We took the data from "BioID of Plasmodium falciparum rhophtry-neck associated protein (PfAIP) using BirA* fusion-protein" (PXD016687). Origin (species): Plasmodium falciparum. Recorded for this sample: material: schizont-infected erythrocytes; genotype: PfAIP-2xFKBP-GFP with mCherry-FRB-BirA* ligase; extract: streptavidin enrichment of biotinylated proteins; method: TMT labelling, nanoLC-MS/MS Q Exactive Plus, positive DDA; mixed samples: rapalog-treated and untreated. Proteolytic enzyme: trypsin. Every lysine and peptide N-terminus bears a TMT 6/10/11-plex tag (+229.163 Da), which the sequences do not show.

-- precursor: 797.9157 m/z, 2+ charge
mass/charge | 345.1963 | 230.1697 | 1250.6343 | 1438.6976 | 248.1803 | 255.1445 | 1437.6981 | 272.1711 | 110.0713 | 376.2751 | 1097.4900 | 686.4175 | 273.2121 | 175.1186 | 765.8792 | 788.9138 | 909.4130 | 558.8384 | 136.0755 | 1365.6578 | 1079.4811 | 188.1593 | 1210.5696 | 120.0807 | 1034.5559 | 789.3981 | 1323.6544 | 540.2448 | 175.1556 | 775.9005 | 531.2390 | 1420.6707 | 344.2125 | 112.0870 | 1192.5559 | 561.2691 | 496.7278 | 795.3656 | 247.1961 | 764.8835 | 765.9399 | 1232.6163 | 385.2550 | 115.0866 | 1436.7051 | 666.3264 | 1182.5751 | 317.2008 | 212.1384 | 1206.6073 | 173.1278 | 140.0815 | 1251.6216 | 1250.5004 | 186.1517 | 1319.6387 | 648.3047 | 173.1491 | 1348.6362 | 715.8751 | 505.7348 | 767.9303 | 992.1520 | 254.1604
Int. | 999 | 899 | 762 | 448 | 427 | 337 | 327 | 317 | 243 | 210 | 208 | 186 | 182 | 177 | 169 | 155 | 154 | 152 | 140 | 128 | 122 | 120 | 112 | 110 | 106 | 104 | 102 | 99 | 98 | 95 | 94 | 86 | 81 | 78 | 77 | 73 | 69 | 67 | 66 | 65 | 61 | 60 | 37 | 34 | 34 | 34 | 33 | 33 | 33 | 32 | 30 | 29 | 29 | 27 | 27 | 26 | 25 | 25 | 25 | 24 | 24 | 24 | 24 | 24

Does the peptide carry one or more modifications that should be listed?
Yes, the peptide has deamidation on N1.

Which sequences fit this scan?
N[+0.9840]SESFNTSIIPR [99%]

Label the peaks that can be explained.
112.0870 immonium R-17
120.0807 immonium F
175.1186 y1
230.1697 whole tag
254.1604 y2-18
255.1445 y2-17
272.1711 y2
317.2008 a1
345.1963 b1
385.2550 y3
561.2691 b3
648.3047 b4
686.4175 y6
788.9138 precursor-18^2
789.3981 precursor-17^2
795.3656 b5
909.4130 b6
1034.5559 y9
1079.4811 b8-18
1097.4900 b8
1182.5751 a9
1192.5559 b9-18
1210.5696 b9
1232.6163 y11-18
1250.6343 y11
1323.6544 b10

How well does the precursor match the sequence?
Taking 797.9173 as the calculated m/z, the error equals -2.1 ppm.

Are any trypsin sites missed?
Missed sites: 0.